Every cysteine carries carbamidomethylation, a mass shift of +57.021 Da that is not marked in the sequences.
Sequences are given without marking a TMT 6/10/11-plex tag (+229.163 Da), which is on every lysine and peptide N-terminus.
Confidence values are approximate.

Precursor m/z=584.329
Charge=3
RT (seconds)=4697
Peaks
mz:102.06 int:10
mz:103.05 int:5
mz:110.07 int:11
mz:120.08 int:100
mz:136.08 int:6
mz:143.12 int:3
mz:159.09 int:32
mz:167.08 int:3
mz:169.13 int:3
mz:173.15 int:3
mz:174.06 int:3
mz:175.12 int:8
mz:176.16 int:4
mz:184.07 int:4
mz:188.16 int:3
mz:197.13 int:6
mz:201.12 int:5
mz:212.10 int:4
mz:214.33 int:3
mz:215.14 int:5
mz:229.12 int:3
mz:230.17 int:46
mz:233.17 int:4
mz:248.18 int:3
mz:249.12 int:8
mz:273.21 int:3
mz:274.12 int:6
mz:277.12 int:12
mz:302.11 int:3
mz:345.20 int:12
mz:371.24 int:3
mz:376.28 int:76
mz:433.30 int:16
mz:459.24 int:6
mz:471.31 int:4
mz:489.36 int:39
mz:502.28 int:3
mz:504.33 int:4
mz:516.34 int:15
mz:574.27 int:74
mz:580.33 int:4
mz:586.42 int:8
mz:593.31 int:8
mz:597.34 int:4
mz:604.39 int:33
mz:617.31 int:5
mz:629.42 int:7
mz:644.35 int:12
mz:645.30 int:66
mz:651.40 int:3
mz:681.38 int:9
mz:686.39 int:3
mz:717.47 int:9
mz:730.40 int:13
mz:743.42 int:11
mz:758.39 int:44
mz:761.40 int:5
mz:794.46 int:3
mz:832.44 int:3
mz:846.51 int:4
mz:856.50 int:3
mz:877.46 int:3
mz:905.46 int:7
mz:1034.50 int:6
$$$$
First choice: DNDAIFEIDIK
Match probability: 0.99
Alternative assignments: none
Calculated mass: 1749.9555 Da
Share of listed intensity explained: 69%
Backbone bonds with an ion: 10 of 10
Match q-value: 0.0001
Protein match: Titin (Ttn, A2ASS6)
Location: 9558-9568
Species: Mus musculus
Precursor neutral mass: 1749.965 Da
Fragment ions:
376.28,y1
489.36,y2
604.39,y3
717.47,y4
846.51,y5
345.20,b1
459.24,b2
574.27,b3
645.30,b4
758.39,b5
905.46,b6
1034.50,b7
617.31,a4
730.40,a5
877.46,a6
201.12,int(ID-28)
229.12,int(ID)
249.12,int(FE-28)
277.12,int(FE)
102.06,immonium E
120.08,immonium F
230.17,cleaved tag
Another precursor seems to contribute: DGLEVIVPNPIK, charge 3, m/z 584.70; its peaks: y3 586.42, b4 644.35, b5 743.42, b6 856.50

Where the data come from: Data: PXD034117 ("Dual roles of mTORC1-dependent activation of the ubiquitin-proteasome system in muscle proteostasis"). This sample is of Mus musculus origin. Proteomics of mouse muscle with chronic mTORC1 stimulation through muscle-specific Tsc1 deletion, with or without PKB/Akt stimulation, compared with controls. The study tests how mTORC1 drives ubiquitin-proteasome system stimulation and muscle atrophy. Experimental condition: material: skeletal muscle. The enzyme used for digestion was trypsin. For these measurements the instrument was Q Exactive HF.